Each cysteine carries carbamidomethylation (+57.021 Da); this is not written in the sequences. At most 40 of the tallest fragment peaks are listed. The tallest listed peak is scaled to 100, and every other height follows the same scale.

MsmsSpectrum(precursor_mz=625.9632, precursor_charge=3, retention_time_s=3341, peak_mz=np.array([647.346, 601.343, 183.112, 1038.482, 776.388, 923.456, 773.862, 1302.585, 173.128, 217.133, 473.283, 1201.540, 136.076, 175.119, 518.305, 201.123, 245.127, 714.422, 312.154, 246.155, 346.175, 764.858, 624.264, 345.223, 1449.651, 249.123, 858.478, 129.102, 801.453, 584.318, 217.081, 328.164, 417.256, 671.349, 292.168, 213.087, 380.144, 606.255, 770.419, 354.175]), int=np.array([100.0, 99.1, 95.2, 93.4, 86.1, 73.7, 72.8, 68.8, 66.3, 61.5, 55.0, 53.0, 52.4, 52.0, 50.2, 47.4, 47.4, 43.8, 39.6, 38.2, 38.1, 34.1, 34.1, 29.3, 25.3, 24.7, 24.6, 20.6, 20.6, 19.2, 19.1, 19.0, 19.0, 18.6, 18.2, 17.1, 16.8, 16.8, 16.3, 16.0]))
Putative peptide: VTEPFTYDFEETK(gg)R
P(correct): 0.99
Mods: a diglycine remnant of ubiquitin on K13
Monoisotopic mass: 1874.8687 Da
Precursor mass error: -0.5 ppm
Share of listed intensity explained: 73%
Source protein: Interferon-activable protein 203 (Ifi203, O35368)
Residues: 213-226
Taxon: Mus musculus
Peak assignments:
Y immonium 136.076
a2 173.128
y1 175.119
b2-H2O 183.112
b2 201.123
internal PF-CO 217.133
internal PF 245.127
internal FT 249.123
b3-H2O 312.154
internal PFT-H2O 328.164
internal PFT 346.175
internal TYD 380.144
y2 417.256
y3 518.305
internal PFTYD 624.264
y4 647.346
y11-H2O++ 764.858
y11++ 773.862
y5 776.388
y6 923.456
y7 1038.482
y8 1201.540
y9 1302.585
y10 1449.651

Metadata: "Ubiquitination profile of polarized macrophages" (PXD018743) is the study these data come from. The sample derives from Mus musculus. Experimental condition: material: macrophages; treatment: lipopolysaccharide; extract: K-ε-GG ubiquitin remnant peptide enrichment. enzyme=trypsin. Instrument = Q Exactive; fragmentation = HCD.